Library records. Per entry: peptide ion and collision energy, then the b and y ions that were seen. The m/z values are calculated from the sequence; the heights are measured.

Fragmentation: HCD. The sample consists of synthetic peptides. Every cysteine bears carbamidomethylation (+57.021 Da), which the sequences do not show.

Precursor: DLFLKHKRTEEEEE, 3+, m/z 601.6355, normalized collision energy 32
148.0604 100 y_1
229.1183 39 b_2
277.1030 5 y_2
376.1867 37 b_3
489.2708 7 b_4
593.7704 6 y_9++
634.8591 10 b_10++
657.8179 9 y_10++
699.3804 32 b_11++
714.3599 51 y_11++
763.9017 99 b_12++
787.8941 44 y_12++
828.4230 81 b_13++
1049.4746 3 y_8
1186.5334 3 y_9

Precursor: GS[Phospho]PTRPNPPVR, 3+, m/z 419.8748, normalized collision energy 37
175.1190 65 y_1
186.1237 1 y_3++
225.0271 3 b_2
234.6501 18 y_4++
274.1874 6 y_2
340.1979 4 y_6++
371.2401 69 y_3
418.2485 9 y_7++
468.2929 77 y_4
468.7723 100 y_8++
517.2987 35 y_9++
582.3358 12 y_5
679.3886 44 y_6

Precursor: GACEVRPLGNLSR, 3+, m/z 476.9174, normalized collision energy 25
129.0659 10 b_2
262.1510 2 y_2
289.0965 10 b_3
337.1580 2 b_6++
378.7218 2 y_7++
418.1391 1 b_4
456.7723 15 y_8++
489.2780 1 y_4
506.3065 41 y_9++
546.2994 4 y_5
570.8278 67 y_10++
650.8431 100 y_11++
673.3086 2 b_6
756.4363 6 y_7

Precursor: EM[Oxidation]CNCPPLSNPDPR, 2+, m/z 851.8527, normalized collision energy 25
175.1190 2 y_1
272.1717 93 y_2
277.0853 7 b_2
387.1987 2 y_3
437.1159 4 b_3
484.2514 32 y_4
496.7616 8 y_9++
551.1589 6 b_4
576.7770 2 y_10++
598.2944 27 y_5
685.3264 30 y_6
711.1895 24 b_5
713.8137 8 y_12++
787.3314 2 y_13++
798.4105 2 y_7
808.2422 2 b_6
895.4632 16 y_8
992.5160 100 y_9
1018.3791 6 b_8
1105.4111 5 b_9
1152.5466 13 y_10
1219.4541 6 b_10
1266.5896 5 y_11
1426.6202 7 y_12
1431.5337 4 b_12

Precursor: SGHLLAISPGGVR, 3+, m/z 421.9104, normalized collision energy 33
175.1190 13 y_1
243.1452 71 y_5++
274.1874 1 y_2
282.1197 27 b_3
286.6612 5 y_6++
331.2088 9 y_3
388.2303 72 y_4
390.2242 3 b_8++
395.2037 24 b_4
485.2831 100 y_5
508.2878 21 b_5
572.3151 28 y_6
579.3250 55 b_6
685.3992 1 y_7
692.4090 8 b_7
779.4410 1 b_8

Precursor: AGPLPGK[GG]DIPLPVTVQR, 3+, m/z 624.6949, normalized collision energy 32
175.1190 4 y_1
226.1186 23 b_3
303.1775 2 y_2
339.2027 7 b_4
350.2110 29 y_6++
402.2459 3 y_3
436.2554 2 b_5
455.2794 1 y_8++
503.2936 24 y_4
530.7929 2 b_10++
602.3621 11 y_5
699.4148 100 y_6
735.4148 2 b_7
767.4410 11 y_13++
812.4988 6 y_7
850.4418 5 b_8
909.5516 30 y_8
963.5258 10 b_9
1022.6357 1 y_9
1137.6626 1 y_10
1173.6626 4 b_11